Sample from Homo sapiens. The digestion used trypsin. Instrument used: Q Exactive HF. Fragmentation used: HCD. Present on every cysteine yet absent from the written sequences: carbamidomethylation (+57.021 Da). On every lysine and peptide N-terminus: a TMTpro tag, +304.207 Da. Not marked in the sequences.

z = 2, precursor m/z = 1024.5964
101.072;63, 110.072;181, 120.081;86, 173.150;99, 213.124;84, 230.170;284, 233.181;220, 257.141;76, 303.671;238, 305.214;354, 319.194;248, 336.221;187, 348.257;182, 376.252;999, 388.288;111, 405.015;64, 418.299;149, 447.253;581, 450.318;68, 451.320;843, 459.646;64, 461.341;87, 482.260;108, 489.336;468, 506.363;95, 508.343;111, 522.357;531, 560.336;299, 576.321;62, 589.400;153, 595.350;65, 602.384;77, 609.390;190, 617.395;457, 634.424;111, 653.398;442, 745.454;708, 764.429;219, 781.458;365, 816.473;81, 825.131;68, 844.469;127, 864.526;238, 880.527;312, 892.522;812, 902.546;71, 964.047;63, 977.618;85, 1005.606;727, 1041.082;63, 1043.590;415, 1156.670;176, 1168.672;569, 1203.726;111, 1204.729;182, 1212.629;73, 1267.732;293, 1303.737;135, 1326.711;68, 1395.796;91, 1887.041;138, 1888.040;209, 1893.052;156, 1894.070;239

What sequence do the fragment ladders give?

Precursor record: m/z 1024.5964 | charge 2+ | neutral mass 2047.178 Da.

y ladder, read from the C-terminal end, beginning with water plus a proton (19.018):
y1 451.320: +432.302 = K(+304.21)
y2 522.357: +71.037 = A
y3 653.398: +131.041 = M
y4 781.458: +128.060 = Q
y5 880.527: +99.069 = V
y6 1043.590: +163.063 = Y
y7 1156.670: +113.080 = L/I
y8 1303.737: +147.067 = F
The whole peptide (MH+) lies 744.45 above the last y ion, matching a gap, not read here

Starting from a proton (1.007), the b series reads from the N-terminus:
b1 376.252: +375.245 = A with the terminal +304.21
b2 489.336: +113.084 = L/I
b3 617.395: +128.059 = Q
b4 745.454: +128.059 = Q
b5 892.522: +147.068 = F
b6 1005.606: +113.084 = L/I
b7 1168.672: +163.066 = Y
b8 1267.732: +99.060 = V
b9 1395.796: +128.064 = Q
Difference between MH+ less water and the last b ion: 634.38 = a gap, not read here

The match is ALQQFLYVQMAK (calculated mass 2047.179 Da). Telling L from I takes more than these masses.

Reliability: firm, 99%
Explained peaks: 376.252 = b1; 451.320 = y1; 892.522 = b5; 1005.606 = b6; 745.454 = b4; 1168.672 = b7; 522.357 = y2; 489.336 = b2; 617.395 = b3; 653.398 = y3; 1043.590 = y6; 781.458 = y4; 305.214 = intact tag; 880.527 = y5; 1267.732 = b8; 864.526 = a5; 764.429 = y4-NH3; 348.257 = a1; 1156.670 = y7; 589.400 = a3; 1303.737 = y8; 1395.796 = b9; 461.341 = a2; 120.081 = immonium F; 977.618 = a6; 101.072 = immonium Q